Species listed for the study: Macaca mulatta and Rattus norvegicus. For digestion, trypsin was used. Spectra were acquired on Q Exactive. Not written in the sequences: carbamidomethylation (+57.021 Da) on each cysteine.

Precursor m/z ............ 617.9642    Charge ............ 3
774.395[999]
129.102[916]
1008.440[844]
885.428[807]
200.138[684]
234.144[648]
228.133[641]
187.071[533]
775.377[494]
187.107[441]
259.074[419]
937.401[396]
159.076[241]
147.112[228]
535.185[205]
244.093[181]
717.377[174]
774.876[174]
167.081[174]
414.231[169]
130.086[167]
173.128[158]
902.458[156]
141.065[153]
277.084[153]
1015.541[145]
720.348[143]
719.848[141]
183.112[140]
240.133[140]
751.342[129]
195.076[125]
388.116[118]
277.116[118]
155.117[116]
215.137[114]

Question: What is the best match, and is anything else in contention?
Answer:
1) ADVQM(ox)EFIQGPKEESK (high, 99%)

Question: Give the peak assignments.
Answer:
129.102: y1-18
130.086: y1-17
147.112: y1
159.076: a2
187.071: b2
200.138: VQ-28 internal
228.133: VQ internal
234.144: y2
259.074: M(ox)E-18 internal
277.084: M(ox)E internal
277.116: EF internal
717.377: y6
719.848: y12^2
720.348: y12^2 isotope
774.395: y7
774.876: y13-18^2
885.428: y8-17
902.458: y8
1015.541: y9

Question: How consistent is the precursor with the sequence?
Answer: That is an error of -0.7 ppm, since the calculated m/z is 617.9646.

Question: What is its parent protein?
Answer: Microtubule-associated protein (MAP2, F6Y384, Macaca mulatta), residues 1190 to 1205; it is shared, with other genes numbering 1.